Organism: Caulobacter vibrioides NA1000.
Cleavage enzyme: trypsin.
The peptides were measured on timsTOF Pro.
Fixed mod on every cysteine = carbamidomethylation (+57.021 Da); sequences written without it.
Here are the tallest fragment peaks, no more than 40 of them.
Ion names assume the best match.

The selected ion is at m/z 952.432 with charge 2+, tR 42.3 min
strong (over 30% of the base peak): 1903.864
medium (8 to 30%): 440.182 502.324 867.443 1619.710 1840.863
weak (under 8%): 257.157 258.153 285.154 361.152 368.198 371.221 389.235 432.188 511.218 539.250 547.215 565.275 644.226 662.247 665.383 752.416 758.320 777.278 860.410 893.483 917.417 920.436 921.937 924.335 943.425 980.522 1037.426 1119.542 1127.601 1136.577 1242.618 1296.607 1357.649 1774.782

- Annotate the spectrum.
  389.235: y3 +ELK, 502.324: y4 +I, 665.383: y5 +Y, 752.416: y6 +S, 867.443: y7 +D, 980.522: y8 +I, 1127.601: y9 +F, 1242.618: y10 +D, 1357.649: y11 +D, 1619.710: y13 +M[+15.9949]D, 285.154: b4, 432.188: b5 +M[+15.9949], 547.215: b6 +D, 662.247: b7 +D, 777.278: b8 +D, 924.335: b9 +F, 1037.426: b10 +I, 644.226: b7-H2O, 920.436: p-CH4SO++, 943.425: p-H2O++, 1903.864: p, 361.152: int GGVM[+15.9949]

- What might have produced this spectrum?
  AGGVM[+15.9949]DDDFIDSYIELK
P(correct): 99%
Close rivals: n/a

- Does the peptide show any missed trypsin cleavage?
  Zero.

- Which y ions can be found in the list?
  y3, y4, y5, y6, y7, y8, y9, y10, y11 and y13.

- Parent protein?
  Glutamine synthetase (glnA, A0A0H3C9D7), residues 431 to 447.